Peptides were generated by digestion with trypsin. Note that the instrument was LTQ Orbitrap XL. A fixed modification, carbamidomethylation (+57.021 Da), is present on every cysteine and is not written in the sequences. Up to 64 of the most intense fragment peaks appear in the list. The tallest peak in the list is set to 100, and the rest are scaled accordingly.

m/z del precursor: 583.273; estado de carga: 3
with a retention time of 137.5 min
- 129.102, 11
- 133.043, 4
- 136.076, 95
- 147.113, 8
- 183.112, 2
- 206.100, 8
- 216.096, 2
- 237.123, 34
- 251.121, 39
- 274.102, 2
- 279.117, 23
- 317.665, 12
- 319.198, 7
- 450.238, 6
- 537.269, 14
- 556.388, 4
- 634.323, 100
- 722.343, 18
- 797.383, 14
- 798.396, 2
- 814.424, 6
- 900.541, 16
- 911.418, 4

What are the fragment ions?
y1-H2O = 129.102; Imm-Y = 136.076; y1 = 147.113; internal TN = 216.096; a2 = 251.121; internal SEG = 274.102; b2 = 279.117; y6²⁺ = 317.665; y3 = 319.198; y4 = 450.238; y5 = 537.269; y6 = 634.323; y7 = 797.383

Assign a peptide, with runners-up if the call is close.
MFISEGATNYPSMTAK
Confidence: very high

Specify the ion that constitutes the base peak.
The ion observed at m/z 634.323 is y6. It represents the last 6 residues (PSMTAK), charge 1+.

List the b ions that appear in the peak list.
b2.

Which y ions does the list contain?
y1, y3, y4, y5, y6 and y7.